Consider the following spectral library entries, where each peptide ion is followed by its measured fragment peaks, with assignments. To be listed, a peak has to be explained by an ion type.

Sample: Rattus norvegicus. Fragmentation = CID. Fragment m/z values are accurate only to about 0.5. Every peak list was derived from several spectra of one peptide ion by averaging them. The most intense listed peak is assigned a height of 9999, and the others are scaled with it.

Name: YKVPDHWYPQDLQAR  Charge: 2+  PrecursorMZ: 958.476
391.30|1366 (b3)
487.30|3789 (y4)
603.30|1039 (b5)
604.30|537 (b5 M+1)
657.60|2108 (y10²⁺ or b10²⁺)
740.40|973 (b6)
763.60|7148 (y12²⁺)
813.10|4277 (y13²⁺)
827.40|9999 (y7)
828.40|3430 (y7 M+1)
908.50|911 (b7-H2O)
909.60|626 (b7-H2O M+1)
926.40|1615 (b7)
990.50|5620 (y8)
991.50|2378 (y8 M+1)
1071.50|769 (b8-H2O)
1089.60|2131 (b8)
1090.60|1133 (b8 M+1)
1176.50|3042 (y9)
1177.60|2098 (y9 M+1)
1313.60|5268 (y10)
1429.60|3169 (b11)
1430.60|2234 (b11 M+1)
1507.70|640 (y12-H2O)
1525.70|3752 (y12)
1526.70|3117 (y12 M+1)
Conf.: 99%

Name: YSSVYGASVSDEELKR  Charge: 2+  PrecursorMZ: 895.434
416.30|1190 (y3)
545.30|912 (y4)
674.30|5623 (y5)
675.40|1454 (y5 M+1)
677.60|5072 (y12²⁺)
710.40|916 (b7-H2O)
726.80|1154 (y13²⁺)
761.40|1339 (y14-H2O²⁺)
770.40|2804 (y14²⁺)
789.40|1947 (y6)
790.50|892 (y6 M+1)
797.30|988 (b8-H2O)
859.50|1622 (y7-NH3)
876.50|8790 (y7)
975.50|3336 (y8)
976.60|1864 (y8 M+1)
1044.50|892 (y9-H2O)
1062.50|7265 (y9)
1063.50|3637 (y9 M+1)
1133.60|3011 (y10)
1172.70|1104 (y11-H2O)
1190.60|9999 (y11)
1191.60|5034 (y11 M+1)
1353.70|5745 (y12)
1354.70|3429 (y12 M+1)
1487.60|1148 (b14)
Conf.: 99%

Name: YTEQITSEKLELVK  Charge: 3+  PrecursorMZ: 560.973
237.10|665 (a2)
265.10|706 (b2)
524.00|1121 (y9²⁺)
541.00|210 (b9²⁺)
580.60|857 (y10²⁺)
644.60|1335 (y11²⁺)
700.20|1664 (y12-H2O²⁺ or y12-NH3²⁺)
709.10|9999 (y12²⁺)
759.60|3994 (y13²⁺)
Conf.: 99%